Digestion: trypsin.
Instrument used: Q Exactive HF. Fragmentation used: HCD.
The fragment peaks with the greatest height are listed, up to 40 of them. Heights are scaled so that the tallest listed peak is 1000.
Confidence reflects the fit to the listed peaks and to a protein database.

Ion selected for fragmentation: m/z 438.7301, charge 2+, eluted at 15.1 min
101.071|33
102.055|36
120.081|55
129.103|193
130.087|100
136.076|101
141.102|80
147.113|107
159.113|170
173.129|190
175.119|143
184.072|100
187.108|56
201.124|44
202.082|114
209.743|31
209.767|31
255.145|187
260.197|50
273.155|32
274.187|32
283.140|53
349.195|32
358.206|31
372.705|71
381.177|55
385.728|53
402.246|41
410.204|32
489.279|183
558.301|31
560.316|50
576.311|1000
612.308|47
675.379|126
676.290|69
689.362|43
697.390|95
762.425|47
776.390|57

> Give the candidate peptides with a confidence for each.
GGSVSSQVR
ID confidence: 0.99

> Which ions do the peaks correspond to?
175.119,y1
274.187,y2
402.246,y3
489.279,y4
576.311,y5
675.379,y6
202.082,b3
558.301,y5-H2O
372.705,y7-H2O++
184.072,b3-H2O
283.140,b4-H2O
159.113,internal-SV-CO
187.108,internal-SV
101.071,Imm-Q